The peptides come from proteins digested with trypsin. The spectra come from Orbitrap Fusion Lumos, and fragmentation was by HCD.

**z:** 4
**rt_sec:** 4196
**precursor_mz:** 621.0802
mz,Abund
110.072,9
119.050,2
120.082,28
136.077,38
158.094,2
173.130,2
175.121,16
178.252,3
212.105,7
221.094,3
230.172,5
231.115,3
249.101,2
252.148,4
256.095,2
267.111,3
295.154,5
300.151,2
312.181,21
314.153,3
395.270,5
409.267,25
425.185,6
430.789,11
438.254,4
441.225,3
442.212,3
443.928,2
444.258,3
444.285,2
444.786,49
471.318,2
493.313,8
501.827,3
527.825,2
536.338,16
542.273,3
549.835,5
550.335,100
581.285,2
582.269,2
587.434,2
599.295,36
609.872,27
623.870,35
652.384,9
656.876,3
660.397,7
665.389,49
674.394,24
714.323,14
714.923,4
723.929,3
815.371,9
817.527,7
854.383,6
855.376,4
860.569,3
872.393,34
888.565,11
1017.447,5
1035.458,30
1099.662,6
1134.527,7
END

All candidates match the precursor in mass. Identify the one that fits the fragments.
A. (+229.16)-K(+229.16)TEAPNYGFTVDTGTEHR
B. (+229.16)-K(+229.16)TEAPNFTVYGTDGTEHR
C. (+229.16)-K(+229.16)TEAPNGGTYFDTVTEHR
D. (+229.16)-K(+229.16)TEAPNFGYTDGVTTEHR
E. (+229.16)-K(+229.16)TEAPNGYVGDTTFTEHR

Candidate B: (+229.16)-K(+229.16)TEAPNFTVYGTDGTEHR. Matched fragment ions of the b and y series: 15 for A, 22 for B, 12 for C, 14 for D and 12 for E.

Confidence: 0.99
Assigned peaks: 175.121 -> y1, 312.181 -> y2, 441.225 -> y3, 542.273 -> y4, 599.295 -> y5, 300.151 -> y5++, 714.323 -> y6, 815.371 -> y7, 872.393 -> y8, 1035.458 -> y9, 1134.527 -> y10, 587.434 -> b1, 817.527 -> b3, 409.267 -> b3++, 888.565 -> b4, 444.786 -> b4++, 493.313 -> b5++, 1099.662 -> b6, 550.335 -> b6++, 623.870 -> b7++, 674.394 -> b8++, 723.929 -> b9++, 158.094 -> y1-NH3, 295.154 -> y2-NH3, 581.285 -> y5-H2O, 582.269 -> y5-NH3, 854.383 -> y8-H2O, 855.376 -> y8-NH3, 1017.447 -> y9-H2O, 665.389 -> b8-H2O++, 714.923 -> b9-H2O++, 860.569 -> a4, 212.105 -> PN internal, 221.094 -> YG internal, 249.101 -> EH-H2O internal, 267.111 -> EH internal, 425.185 -> GTEH internal, 110.072 -> immonium H, 120.082 -> immonium F, 136.077 -> immonium Y, 230.172 -> intact tag